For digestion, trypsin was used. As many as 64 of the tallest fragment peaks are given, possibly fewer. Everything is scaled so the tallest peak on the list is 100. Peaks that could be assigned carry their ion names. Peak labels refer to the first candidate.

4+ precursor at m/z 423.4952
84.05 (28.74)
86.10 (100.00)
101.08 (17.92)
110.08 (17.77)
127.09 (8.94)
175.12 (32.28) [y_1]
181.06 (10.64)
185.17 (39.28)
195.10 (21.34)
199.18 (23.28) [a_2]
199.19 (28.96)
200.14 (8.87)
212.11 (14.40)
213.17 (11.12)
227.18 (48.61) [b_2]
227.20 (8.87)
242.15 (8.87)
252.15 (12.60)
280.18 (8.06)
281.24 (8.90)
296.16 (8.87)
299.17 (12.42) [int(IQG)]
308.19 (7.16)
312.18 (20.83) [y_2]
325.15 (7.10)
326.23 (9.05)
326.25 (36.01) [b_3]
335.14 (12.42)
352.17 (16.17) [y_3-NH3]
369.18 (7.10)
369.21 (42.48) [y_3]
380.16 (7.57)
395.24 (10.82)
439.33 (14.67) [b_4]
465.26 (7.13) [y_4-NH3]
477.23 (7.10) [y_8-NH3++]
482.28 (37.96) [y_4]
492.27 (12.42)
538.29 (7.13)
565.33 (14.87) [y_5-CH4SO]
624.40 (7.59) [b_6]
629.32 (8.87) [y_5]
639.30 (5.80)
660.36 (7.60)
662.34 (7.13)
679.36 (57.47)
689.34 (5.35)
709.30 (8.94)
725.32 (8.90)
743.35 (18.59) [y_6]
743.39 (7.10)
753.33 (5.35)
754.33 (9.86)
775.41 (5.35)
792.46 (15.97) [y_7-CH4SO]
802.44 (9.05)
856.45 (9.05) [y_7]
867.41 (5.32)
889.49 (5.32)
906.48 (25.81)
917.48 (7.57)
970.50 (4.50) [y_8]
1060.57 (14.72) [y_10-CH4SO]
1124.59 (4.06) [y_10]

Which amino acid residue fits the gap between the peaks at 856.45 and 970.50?
The spacing of 114.05 matches asparagine (N), whose residue mass is 114.04.

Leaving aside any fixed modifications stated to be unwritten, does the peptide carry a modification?
Yes, this peptide carries oxidation on M11.

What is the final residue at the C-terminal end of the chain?
Arginine, written R.

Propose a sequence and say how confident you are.
ILVIQGPNLNM(+15.99)LGHR
Probability: 99%
Alternatives: none close

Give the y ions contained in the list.
y1, y2, y3, y4, y5, y6, y7, y8 and y10.